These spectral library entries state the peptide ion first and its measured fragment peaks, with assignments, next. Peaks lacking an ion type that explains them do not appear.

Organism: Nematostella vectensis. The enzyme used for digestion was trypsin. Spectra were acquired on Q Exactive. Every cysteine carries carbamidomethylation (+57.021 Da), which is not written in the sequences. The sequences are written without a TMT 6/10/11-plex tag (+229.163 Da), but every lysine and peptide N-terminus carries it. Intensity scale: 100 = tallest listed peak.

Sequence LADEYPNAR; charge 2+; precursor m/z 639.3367
'112.087' '15' <imm. R-17>
'136.075' '31' <imm. Y>
'157.108' '3' <y(1)-18>
'158.092' '17' <y(1)-17>
'175.118' '63' <y(1)>
'184.107' '5' <int(PN-28)>
'212.102' '31' <int(PN)>
'229.128' '7' <y(4)^2>
'230.169' '100' <intact tag>
'246.155' '12' <y(2)>
'283.138' '17' <int(PNA)>
'315.258' '25' <a(1)>
'316.112' '4' <int(ADE)>
'343.171' '11' <y(3)-17>
'343.252' '35' <b(1)>
'414.289' '18' <b(2)>
'440.223' '33' <y(4)-17>
'457.249' '24' <y(4)>
'529.315' '76' <b(3)>
'603.287' '7' <y(5)-17>
'620.312' '57' <y(5)>
'658.357' '70' <b(4)>
'731.341' '5' <y(6)-18>
'749.354' '72' <y(6)>
'793.425' '22' <a(5)>
'821.420' '67' <b(5)>
'864.380' '14' <y(7)>
'935.415' '40' <y(8)>
'1032.515' '12' <b(7)>
ID confidence: 99%

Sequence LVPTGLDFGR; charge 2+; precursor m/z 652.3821
'112.087' '7' <imm. R-17>
'120.080' '22' <imm. F>
'158.092' '11' <y(1)-17>
'171.112' '2' <int(GL)>
'175.118' '30' <y(1)>
'199.107' '2' <int(PT)>
'205.096' '3' <int(FG)>
'215.113' '10' <y(2)-17>
'230.169' '64' <intact tag>
'232.139' '5' <y(2)>
'256.128' '2' <int(PTG)>
'286.138' '2' <int(GLD)>
'315.258' '28' <a(1)>
'343.253' '87' <b(1)>
'362.180' '8' <y(3)-17>
'369.211' '2' <int(PTGL)>
'379.207' '100' <y(3)>
'387.186' '2' <int(TGLD)>
'414.326' '15' <a(2)>
'431.722' '2' <y(8)^2>
'442.321' '69' <b(2)>
'477.206' '4' <y(4)-17>
'484.238' '11' <int(PTGLD)>
'494.235' '3' <y(4)>
'640.419' '4' <b(4)>
'643.374' '4' <precursor-18^2>
'664.337' '5' <y(6)>
'697.441' '11' <b(5)>
'765.386' '3' <y(7)>
'782.528' '2' <a(6)>
'810.525' '5' <b(6)>
'844.426' '4' <y(8)-18>
'862.437' '57' <y(8)>
'925.551' '29' <b(7)>
'961.505' '25' <y(9)>
'1072.617' '2' <b(8)>
ID confidence: 99%